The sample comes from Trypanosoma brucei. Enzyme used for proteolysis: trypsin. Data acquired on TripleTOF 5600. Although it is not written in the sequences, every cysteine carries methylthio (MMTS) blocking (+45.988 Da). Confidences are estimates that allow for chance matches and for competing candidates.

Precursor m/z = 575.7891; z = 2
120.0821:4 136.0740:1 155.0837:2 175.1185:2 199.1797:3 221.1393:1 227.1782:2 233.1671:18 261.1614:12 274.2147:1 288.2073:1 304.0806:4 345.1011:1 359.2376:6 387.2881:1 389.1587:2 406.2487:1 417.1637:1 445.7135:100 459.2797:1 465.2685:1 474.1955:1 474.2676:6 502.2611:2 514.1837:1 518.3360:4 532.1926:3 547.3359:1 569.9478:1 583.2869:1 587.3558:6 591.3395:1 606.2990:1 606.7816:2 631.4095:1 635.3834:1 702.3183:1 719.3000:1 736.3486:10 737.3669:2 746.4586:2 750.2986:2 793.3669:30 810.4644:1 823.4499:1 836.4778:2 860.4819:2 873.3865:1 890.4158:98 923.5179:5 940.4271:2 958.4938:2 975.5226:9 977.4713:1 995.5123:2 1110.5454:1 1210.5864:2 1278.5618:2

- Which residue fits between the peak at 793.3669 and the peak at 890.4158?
  Observed difference: 97.0489. Matching residue: proline (P). Residue mass: 97.0528.

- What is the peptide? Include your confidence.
  - FLPGCLDAIR: 0.99

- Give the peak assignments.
  Imm-F at 120.0821; PG internal at 155.0837; y1 at 175.1185; a2 at 233.1671; b2 at 261.1614; y2 at 288.2073; PGC internal at 304.0806; y3 at 359.2376; LPGC internal at 417.1637; y8 2+ at 445.7135; y4 at 474.2676; y9 2+ at 502.2611; PGCLD internal at 532.1926; y5 at 587.3558; y6-NH3 at 719.3000; y6 at 736.3486; y7 at 793.3669; y8-NH3 at 873.3865; y8 at 890.4158

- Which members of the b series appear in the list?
  b2.

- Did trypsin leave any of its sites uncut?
  Zero.

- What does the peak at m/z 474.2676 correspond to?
  m/z 474.2676 is assigned as y4, that is, the last 4 residues (DAIR), charge 1+.

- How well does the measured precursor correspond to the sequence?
  The error is -3.3 ppm relative to the theoretical m/z of 575.7910.